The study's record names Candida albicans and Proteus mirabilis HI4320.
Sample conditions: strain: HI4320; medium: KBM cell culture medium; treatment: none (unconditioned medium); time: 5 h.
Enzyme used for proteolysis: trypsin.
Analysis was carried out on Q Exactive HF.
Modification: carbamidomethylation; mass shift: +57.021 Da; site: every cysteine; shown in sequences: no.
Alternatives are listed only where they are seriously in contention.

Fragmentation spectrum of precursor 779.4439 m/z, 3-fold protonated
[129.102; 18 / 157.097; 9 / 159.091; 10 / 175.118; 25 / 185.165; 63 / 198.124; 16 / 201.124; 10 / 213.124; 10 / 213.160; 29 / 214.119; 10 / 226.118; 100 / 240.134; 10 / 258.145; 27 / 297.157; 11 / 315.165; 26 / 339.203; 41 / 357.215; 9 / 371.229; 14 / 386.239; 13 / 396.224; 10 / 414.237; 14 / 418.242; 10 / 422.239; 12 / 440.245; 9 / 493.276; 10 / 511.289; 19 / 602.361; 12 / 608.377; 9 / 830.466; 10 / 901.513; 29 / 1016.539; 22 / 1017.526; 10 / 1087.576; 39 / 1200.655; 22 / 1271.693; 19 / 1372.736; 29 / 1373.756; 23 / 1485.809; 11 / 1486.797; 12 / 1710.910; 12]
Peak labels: 175.118: y1 +R | 418.242: y3 +KD | 602.361: y5 +AL | 830.466: y7 +VE | 901.513: y8 +A | 1016.539: y9 +D | 1087.576: y10 +A | 1200.655: y11 +I | 1271.693: y12 +A | 1372.736: y13 +T | 1485.809: y14 +I | 1710.910: y16 +PQ | 213.160: b2 +IV | 371.229: b4 +TG | 608.377: b7-H2O | 185.165: a2 | 129.102: GV-CO internal | 157.097: GV internal | 198.124: PQ-CO internal | 201.124: VT internal | 214.119: GVG internal | 226.118: PQ internal | 240.134: VTG-H2O internal | 258.145: VTG internal | 315.165: TGVG internal | 339.203: PQI internal | 357.215: LKD internal | 414.237: QITA internal | 511.289: PQITA internal
Candidate peptides:
* IVTGVGVPQITAIADAVEALKDR, confident
Formula: C103H178N28O33 | Monoisotopic mass: 2335.3111 Da | Intensity explained: 84% | Cleavages seen: 14 of 22 | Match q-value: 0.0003 | Organism: Proteus mirabilis | Precursor neutral mass: 2335.310 Da | Order not fixed by the main ion series: I1-V2, T3-G4, V5-V7, P8-Q9, V17-E18, A19-L20, K21-D22